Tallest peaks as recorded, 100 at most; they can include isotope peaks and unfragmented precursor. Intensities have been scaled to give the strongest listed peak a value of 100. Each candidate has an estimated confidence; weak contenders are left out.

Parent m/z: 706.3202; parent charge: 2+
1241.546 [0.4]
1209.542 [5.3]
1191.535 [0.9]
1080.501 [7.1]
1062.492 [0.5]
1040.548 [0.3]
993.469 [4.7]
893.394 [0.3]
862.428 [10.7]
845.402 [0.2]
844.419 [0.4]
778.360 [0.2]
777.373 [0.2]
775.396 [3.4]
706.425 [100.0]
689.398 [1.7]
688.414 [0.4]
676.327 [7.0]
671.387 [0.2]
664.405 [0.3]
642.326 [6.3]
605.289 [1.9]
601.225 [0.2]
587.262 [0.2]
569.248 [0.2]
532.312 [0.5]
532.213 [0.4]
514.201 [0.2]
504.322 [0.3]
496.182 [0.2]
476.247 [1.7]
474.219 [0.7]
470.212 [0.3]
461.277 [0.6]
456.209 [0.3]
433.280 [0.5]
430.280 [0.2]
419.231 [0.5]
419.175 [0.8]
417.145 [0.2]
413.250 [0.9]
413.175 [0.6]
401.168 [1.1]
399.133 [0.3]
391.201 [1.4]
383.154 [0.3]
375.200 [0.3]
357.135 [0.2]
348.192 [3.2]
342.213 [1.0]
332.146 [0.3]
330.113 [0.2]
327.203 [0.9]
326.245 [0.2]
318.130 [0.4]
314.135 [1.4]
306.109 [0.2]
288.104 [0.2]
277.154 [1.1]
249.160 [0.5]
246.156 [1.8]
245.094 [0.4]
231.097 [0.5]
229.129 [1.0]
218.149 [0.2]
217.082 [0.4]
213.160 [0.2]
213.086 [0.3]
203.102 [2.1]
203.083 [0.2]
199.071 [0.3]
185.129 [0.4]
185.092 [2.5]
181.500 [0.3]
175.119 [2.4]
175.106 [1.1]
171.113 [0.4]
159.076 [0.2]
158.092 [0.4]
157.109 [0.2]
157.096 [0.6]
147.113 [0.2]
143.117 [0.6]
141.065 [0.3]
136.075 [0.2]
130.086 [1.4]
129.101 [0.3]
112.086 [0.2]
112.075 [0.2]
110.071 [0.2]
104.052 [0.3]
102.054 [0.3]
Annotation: 175.119 [y1 +R] | 246.156 [y2 +A] | 375.200 [y3 +E] | 476.247 [y4 +T] | 605.289 [y5 +E] | 676.327 [y6 +A] | 775.396 [y7 +V] | 862.428 [y8 +S] | 993.469 [y9 +M] | 1080.501 [y10 +S] | 1209.542 [y11 +E] | 203.102 [b2 +TT] | 332.146 [b3 +E] | 419.175 [b4 +S] | 157.109 [y1-H2O] | 158.092 [y1-NH3] | 229.129 [y2-NH3] | 844.419 [y8-H2O] | 845.402 [y8-NH3] | 1062.492 [y10-H2O] | 1191.535 [y11-H2O] | 185.092 [b2-H2O] | 314.135 [b3-H2O] | 401.168 [b4-H2O] | 532.213 [b5-H2O] | 175.106 [a2] | 143.117 [int(VA-CO)] | 171.113 [int(VA)] | 199.071 [int(ES-H2O)] | 213.086 [int(TE-H2O)] | 217.082 [int(ES)] | 231.097 [int(TE)] | 318.130 [int(TES)] | 102.054 [immonium E] | 104.052 [immonium M] | 112.086 [immonium R-NH3]
Likeliest peptide: TTESMSVAETEAR (99%)
Mods: none
Error: -2.7 ppm
Share of listed intensity explained: 32%
Backbone bonds with an ion: 11 of 12
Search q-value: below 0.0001
Organism: Toxoplasma gondii
Precursor neutral mass: 1410.626 Da

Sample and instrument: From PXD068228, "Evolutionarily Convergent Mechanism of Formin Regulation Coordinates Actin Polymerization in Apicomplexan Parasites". The sample was obtained from Toxoplasma gondii ME49. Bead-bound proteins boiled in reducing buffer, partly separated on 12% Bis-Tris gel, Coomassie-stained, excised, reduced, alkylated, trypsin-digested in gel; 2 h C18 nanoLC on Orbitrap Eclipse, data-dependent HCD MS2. The sample: strain: ME49; extract: in-gel tryptic digest. Digestion was done with trypsin. The peptides were measured on Orbitrap Eclipse.